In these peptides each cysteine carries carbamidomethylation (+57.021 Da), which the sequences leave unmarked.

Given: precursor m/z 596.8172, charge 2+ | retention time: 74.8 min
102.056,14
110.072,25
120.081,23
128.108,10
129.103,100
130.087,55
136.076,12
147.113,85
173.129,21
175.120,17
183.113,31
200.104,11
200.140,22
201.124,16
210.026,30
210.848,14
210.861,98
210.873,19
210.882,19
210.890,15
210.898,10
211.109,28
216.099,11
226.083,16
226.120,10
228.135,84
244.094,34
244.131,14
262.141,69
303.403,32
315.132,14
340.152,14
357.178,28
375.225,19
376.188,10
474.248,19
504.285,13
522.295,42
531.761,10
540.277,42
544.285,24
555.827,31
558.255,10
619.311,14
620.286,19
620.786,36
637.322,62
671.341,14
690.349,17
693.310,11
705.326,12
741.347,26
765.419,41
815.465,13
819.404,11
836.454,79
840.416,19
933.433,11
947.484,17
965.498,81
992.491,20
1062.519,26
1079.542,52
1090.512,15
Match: INEAKDFLDK
How sure: 99%
Modified residues: none
Elemental formula: C53H85N13O18
Monoisotopic mass: 1191.6136 Da
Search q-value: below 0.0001
Source protein: Mitochondrial import inner membrane translocase subunit TIM14 (Tim14, Q9VTJ8)
Organism: Drosophila melanogaster
Observed mass: 1191.620 Da
Annotated peaks: {"102.056": "immonium E", "120.081": "immonium F", "129.103": "y1-H2O+", "130.087": "y1-NH3+", "147.113": "y1+", "200.140": "a2+", "211.109": "b2-NH3+", "216.099": "internal-NE-CO", "226.083": "internal-NE-H2O", "228.135": "b2+", "244.094": "internal-NE", "244.131": "y2-H2O+", "262.141": "y2+", "315.132": "internal-NEA", "340.152": "b3-NH3+", "357.178": "b3+", "375.225": "y3+", "376.188": "internal-DFL", "474.248": "y8-H2O++", "504.285": "y4-H2O+", "522.295": "y4+", "531.761": "y9-NH3++", "540.277": "y9++", "619.311": "y5-H2O+", "637.322": "y5+", "671.341": "b6+", "765.419": "y6+", "836.454": "y7+", "947.484": "y8-H2O+", "965.498": "y8+", "1062.519": "y9-NH3+", "1079.542": "y9+"}

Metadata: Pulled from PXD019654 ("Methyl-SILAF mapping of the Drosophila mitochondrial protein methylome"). The origin of the sample is Drosophila melanogaster. Protein digestion was performed with trypsin. The technique used to fragment the peptides was HCD.